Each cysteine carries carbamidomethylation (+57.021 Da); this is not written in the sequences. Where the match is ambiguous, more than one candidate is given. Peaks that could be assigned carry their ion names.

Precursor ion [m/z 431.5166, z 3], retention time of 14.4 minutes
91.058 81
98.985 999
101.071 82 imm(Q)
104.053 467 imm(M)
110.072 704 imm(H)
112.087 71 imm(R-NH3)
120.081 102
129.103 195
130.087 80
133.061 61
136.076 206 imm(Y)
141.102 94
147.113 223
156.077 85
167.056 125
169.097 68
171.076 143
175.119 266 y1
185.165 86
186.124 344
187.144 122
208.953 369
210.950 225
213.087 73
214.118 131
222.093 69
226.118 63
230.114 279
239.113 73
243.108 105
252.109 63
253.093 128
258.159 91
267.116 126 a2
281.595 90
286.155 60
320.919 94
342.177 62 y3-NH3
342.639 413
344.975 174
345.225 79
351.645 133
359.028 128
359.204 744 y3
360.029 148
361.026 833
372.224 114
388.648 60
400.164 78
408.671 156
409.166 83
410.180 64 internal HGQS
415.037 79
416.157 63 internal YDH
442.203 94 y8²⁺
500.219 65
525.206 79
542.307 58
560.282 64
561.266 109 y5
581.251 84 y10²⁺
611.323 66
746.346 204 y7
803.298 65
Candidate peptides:
- MYDHGQSDPSR [high, 99%]
Modified residues: none; Precursor mass error: +2.2 ppm; Cleavages seen: 6 of 10; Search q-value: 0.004

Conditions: Enzyme: trypsin. Instrument and fragmentation method: Q Exactive, HCD.